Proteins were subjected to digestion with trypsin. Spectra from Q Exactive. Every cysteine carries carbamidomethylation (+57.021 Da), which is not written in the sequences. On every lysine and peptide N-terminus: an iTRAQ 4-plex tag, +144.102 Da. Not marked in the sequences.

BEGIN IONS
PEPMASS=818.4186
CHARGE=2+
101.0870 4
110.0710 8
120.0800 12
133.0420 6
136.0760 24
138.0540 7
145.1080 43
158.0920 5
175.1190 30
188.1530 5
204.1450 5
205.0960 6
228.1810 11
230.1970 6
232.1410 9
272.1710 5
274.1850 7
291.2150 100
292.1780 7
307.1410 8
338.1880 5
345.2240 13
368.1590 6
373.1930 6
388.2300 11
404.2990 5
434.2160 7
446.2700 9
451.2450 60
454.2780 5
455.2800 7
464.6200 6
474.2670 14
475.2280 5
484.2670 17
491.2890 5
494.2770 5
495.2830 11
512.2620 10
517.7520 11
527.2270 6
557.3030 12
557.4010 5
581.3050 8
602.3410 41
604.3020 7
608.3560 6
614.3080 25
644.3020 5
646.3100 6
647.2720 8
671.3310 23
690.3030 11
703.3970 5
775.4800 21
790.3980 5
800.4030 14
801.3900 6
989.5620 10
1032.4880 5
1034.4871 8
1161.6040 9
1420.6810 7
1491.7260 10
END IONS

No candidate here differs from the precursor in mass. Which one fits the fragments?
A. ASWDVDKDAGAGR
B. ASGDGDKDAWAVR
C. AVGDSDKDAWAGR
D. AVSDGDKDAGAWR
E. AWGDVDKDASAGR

B, peptide ASGDGDKDAWAVR. In terms of matched b and y ions, the counts are 3 for A, 14 for B, 4 for C, 3 for D and 3 for E.

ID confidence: 0.99
What each peak is: 145.1080 (tag ion) | 158.0920 (y1-NH3+) | 175.1190 (y1+) | 188.1530 (a1+) | 274.1850 (y2+) | 345.2240 (y3+) | 475.2280 (b4+) | 495.2830 (y7++) | 517.7520 (b8++) | 581.3050 (y9++) | 602.3410 (y5+) | 646.3100 (b10++) | 647.2720 (b6+) | 989.5620 (y7+) | 1034.4871 (b8+) | 1161.6040 (y9+) | 1420.6810 (y12+)